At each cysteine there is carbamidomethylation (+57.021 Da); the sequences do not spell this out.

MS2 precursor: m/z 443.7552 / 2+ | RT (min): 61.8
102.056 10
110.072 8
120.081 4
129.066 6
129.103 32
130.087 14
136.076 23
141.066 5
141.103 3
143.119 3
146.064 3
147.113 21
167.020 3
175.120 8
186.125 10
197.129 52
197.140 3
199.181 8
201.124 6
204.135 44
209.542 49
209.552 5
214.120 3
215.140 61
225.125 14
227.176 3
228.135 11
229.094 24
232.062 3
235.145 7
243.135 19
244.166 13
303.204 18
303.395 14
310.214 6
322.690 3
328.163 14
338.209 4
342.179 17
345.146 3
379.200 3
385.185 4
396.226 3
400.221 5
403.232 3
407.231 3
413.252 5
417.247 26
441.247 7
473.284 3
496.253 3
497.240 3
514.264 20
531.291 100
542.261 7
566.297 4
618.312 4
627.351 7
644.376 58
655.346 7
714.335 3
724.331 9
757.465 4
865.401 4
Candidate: ELINNVGK, 99%
Modifications: none | Formula: C38H67N11O13 | Monoisotopic mass: 885.4920 Da | Mass error: +4.4 ppm | Intensity explained: 66% | Cleavages seen: 7 of 7 | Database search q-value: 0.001 | Protein: Reactive oxygen species modulator 1 (Dmel\CG6878, Q9VUM2) | Order not shown by the fragments: none
Peak labels:
ion	m/z
y1	147.113
y2	204.135
y3	303.204
y4	417.247
y5	531.291
y6	644.376
y6^2	322.690
y7	757.465
b2	243.135
y1-H2O	129.103
y1-NH3	130.087
y2-H2O	186.125
y4-NH3	400.221
y5-NH3	514.264
y6-NH3	627.351
b2-H2O	225.125
b3-H2O	338.209
b5-H2O	566.297
a1	102.056
a2	215.140
int(LI-CO)	199.181
int(NV)	214.120
int(LI)	227.176
int(IN)	228.135
int(NN)	229.094
int(NNV)	328.163
int(INN)	342.179
int(NNVG)	385.185
int(INNV)	441.247

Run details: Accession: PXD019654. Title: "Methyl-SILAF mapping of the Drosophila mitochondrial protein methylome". The sample material stems from Drosophila melanogaster. The peptides come from proteins digested with trypsin. Note that fragmentation was by HCD.